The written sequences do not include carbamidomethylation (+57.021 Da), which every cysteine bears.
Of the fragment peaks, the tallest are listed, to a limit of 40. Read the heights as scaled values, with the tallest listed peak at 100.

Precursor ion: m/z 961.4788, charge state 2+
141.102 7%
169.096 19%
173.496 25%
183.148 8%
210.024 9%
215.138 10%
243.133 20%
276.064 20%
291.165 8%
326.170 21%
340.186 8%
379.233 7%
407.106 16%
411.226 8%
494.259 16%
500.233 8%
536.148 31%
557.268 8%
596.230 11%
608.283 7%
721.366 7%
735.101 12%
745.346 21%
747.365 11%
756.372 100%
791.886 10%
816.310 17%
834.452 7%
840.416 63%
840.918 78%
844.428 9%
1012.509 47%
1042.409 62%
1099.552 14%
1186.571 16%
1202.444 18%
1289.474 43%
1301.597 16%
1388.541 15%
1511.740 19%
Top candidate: LEPAPLDSSPAVSTHEGSK 99%
Modified residues: none
Molecular formula: C82H132N22O31
Calculated monoisotopic mass: 1920.9429 Da
Mass error: +0.1 ppm
Bonds covered: 11 of 18
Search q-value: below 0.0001
Protein match: N-acylglucosamine 2-epimerase (Renbp, P82343)
Location: 401-419
Species: Mus musculus
Neutral mass: 1920.943 Da
Order not shown by the fragments: L1-E2, P5-L6, P10-A11, S13-T14, H15-E16, G17-K19
Fragment matches: y3 291.165 | y5 557.268 | y7 745.346 | y8 844.428 | y10 1012.509 | y11 1099.552 | y12 1186.571 | y13 1301.597 | y15 1511.740 | y15²⁺ 756.372 | y16²⁺ 791.886 | y17²⁺ 840.416 | b2 243.133 | b3 340.186 | b4 411.226 | y15-H2O²⁺ 747.365 | a2 215.138 | PA-CO internal 141.102 | PA internal 169.096 | PLD internal 326.170 | PAPL internal 379.233 | PAPLD internal 494.259 | PLDSS internal 500.233 | y17²⁺ isotope 840.918
Likely also present: CDMEVSCPEGYTCCR [z=2] - b2 276.064 | b3 407.106 | b4 536.148 | y4 596.230 | y6 816.310 | y8 1042.409 | y9 1202.444 | y10 1289.474 | y11 1388.541

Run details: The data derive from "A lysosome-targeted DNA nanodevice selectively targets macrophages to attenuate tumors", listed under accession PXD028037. Species of origin: Mus musculus. For digestion, trypsin was used. Setup: Orbitrap Fusion Lumos, HCD.